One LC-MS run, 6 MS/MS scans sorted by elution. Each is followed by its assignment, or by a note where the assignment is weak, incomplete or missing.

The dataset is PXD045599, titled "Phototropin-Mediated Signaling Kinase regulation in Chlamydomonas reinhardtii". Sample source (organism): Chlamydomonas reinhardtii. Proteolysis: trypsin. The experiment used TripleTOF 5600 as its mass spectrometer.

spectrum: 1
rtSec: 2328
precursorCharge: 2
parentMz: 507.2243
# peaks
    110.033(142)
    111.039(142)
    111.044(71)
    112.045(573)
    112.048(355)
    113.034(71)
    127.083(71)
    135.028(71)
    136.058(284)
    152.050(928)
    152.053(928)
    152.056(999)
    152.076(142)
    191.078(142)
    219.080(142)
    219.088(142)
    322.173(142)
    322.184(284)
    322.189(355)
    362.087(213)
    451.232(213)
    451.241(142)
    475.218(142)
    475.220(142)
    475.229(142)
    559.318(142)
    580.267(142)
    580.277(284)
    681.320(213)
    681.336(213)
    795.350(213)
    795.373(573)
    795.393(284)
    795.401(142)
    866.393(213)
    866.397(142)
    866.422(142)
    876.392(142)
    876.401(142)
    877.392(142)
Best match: M[Oxidation]ANTEEFR
Probability: 99%
Mods: oxidation on M1 | Precursor error: +5.6 ppm | Organism: Chlamydomonas reinhardtii | Order taken from the database: F7-R8
Annotation: 219.080: b2+, 322.189: y2+, 451.232: y3+, 580.277: y4+, 681.320: y5+, 795.373: y6+, 866.397: y7+

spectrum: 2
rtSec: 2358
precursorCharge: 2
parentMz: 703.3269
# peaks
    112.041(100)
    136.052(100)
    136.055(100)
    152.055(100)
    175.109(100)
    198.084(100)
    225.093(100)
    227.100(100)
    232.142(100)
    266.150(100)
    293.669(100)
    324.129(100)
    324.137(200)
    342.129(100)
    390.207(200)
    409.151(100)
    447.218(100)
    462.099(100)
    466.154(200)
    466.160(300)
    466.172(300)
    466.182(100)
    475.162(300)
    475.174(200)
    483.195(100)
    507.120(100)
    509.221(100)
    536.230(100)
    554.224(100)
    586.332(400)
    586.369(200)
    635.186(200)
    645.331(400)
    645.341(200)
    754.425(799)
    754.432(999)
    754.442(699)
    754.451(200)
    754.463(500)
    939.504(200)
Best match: QGGS[Phospho]GGGAPAPVSAGR
Probability: 90%
Mods: phosphorylation on S4 | Precursor error: +17.4 ppm | Organism: Chlamydomonas reinhardtii | Order taken from the database: Q1-G5, G6-A8, P9-A10, P11-V12, S13-A14, G15-R16
Annotation: 232.142: y2+, 266.150: int(PAP), 390.207: y4+, 483.195: b7-H3PO4+, 507.120: b6-NH3+, 586.332: y6+, 635.186: b8-NH3+, 754.425: y8+, 939.504: y11+

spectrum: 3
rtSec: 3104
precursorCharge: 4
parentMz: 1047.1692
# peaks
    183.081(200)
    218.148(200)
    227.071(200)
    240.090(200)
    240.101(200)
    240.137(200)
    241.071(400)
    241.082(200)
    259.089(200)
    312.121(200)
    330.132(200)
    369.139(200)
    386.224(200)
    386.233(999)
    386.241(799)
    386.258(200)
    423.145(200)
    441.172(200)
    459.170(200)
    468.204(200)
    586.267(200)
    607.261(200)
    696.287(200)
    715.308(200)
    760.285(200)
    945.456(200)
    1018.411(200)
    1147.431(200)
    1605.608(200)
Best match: SGAYDHEEEEEEAQQEEAEEQPEAS[Phospho]EEATEEEAPAAK
Probability: 50%
Annotation: 218.148: y2+, 240.137: int(APA), 312.121: int(EEA-H2O), 330.132: int(EEA), 386.241: y4+, 459.170: int(EEEA), 760.285: b7+, 945.456: y9+, 1147.431: b10+

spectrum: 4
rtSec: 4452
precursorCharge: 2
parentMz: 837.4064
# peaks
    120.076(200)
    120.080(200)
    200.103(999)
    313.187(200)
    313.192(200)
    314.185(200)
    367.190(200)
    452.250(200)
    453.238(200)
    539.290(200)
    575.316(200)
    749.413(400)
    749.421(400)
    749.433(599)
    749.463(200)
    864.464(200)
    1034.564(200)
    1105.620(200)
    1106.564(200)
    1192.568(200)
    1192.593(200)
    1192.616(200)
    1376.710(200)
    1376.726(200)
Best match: AQLASAS[Phospho]TDPLSSFAK
Probability: 40%
Close rivals: AQLAS[Phospho]ASTDPLSSFAK [30%]; AQLASAST[Phospho]DPLSSFAK [15%]
Organism: Chlamydomonas reinhardtii
Annotation under the best match: 120.080: immonium F, 200.103: b2+, 313.187: b3+, 452.250: y4+, 539.290: y5+, 749.421: y7+, 1192.593: y12-H3PO4+, 1376.710: y14-H3PO4+

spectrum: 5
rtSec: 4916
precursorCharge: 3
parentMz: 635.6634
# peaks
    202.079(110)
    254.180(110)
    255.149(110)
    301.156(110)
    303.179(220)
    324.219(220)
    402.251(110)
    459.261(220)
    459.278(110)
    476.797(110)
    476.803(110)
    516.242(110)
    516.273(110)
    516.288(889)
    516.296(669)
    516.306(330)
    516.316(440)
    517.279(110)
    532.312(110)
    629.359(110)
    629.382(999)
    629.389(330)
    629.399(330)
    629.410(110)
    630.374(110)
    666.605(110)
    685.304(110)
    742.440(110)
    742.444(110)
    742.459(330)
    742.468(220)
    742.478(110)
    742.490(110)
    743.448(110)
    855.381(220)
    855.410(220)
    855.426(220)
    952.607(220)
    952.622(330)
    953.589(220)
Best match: NSVGS[Phospho]NSGVAPLLLGGVGAR
Probability: 40%
Close rivals: NSVGSNS[Phospho]GVAPLLLGGVGAR [35%]; NS[Phospho]VGSNSGVAPLLLGGVGAR [15%]
Organism: Chlamydomonas reinhardtii
Annotation under the best match: 202.079: b2+, 301.156: b3+, 303.179: y3+, 402.251: y4+, 459.261: y5+, 476.803: y10++, 516.288: y6+, 629.382: y7+, 685.304: b8-H3PO4+, 742.459: y8+, 855.410: b10-H3PO4+, 952.607: y10+

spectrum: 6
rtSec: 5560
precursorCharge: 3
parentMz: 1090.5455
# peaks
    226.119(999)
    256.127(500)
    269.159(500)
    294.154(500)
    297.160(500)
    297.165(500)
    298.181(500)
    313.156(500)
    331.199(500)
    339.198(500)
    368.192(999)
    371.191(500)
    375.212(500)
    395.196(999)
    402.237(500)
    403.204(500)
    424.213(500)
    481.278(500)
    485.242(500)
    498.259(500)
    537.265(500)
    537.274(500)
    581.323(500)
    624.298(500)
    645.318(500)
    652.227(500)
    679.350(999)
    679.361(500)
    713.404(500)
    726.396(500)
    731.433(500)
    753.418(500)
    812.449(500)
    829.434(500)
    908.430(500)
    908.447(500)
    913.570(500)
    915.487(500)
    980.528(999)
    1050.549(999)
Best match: LPSFAELAGTSPSGSGLPAGAALS[Phospho]AATQAAAATM[Oxidation]K
Probability: 30%
Close rivals: LPSFAELAGTS[Phospho]PSGSGLPAGAALSAATQAAAATM[Oxidation]K [20%]
Annotation under the best match: 226.119: int(PAG), 294.154: y2+, 298.181: b3+, 331.199: y3-CH4SO+, 368.192: int(PAGAA), 371.191: int(ELAG), 395.196: y3+, 402.237: y4-CH4SO+, 481.278: int(PAGAAL), 537.274: y5+, 645.318: b6+, 679.350: y7+, 829.434: b8+, 908.447: y9+, 915.487: y10-CH4SO+